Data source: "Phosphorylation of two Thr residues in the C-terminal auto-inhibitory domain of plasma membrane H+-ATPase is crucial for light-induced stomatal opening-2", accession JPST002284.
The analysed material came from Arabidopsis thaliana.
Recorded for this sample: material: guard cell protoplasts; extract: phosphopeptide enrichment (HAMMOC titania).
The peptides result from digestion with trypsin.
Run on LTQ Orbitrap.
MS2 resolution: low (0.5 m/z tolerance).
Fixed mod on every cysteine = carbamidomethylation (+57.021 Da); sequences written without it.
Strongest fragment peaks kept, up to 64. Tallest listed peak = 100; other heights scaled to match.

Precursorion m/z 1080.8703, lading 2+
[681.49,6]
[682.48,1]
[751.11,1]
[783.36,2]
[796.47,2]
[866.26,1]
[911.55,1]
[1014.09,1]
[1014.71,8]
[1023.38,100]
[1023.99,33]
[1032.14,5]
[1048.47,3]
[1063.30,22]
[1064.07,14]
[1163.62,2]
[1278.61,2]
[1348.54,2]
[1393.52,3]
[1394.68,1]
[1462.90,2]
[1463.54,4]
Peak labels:
681.49: y6
796.47: y7 +D
911.55: y8 +D
1048.47: y9 +H
1163.62: y10 +D
1393.52: y12 +DD
783.36: y14^2+ +GD
1463.54: b13-17
682.48: y6 isotope
1394.68: y12 isotope
Interpretation: QGNES(ph)GDDDDHDDGNYTAR - probable
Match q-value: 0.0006
Measured neutral mass: 2159.726 Da
Stretches of unproven order: Q1-S5, G6-D7, G14-R19